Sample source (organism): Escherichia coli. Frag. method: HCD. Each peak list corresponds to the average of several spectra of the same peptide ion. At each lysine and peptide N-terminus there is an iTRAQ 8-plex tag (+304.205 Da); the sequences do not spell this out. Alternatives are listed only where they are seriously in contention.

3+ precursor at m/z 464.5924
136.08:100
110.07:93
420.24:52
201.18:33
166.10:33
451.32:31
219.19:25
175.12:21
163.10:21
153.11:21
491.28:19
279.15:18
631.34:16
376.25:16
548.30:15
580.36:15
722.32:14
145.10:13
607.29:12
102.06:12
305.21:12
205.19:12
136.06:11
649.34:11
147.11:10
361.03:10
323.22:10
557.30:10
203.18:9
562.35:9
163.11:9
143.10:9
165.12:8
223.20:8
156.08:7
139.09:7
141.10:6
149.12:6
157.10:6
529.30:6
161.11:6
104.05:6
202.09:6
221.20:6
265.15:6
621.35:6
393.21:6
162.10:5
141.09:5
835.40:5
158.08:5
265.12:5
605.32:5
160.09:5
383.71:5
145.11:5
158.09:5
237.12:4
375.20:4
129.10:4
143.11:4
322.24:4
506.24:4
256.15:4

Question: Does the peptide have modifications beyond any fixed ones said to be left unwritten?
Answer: Nope.

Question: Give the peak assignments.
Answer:
m/z 102.06: immonium E
m/z 136.08: immonium Y
m/z 305.21: cleaved tag
m/z 376.25: b1
m/z 451.32: y1
m/z 491.28: b2
m/z 548.30: b3
m/z 562.35: y2-H2O
m/z 580.36: y2
m/z 621.35: a4
m/z 631.34: b4-H2O
m/z 649.34: b4

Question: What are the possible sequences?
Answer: ADGTYEK (confidence 99%)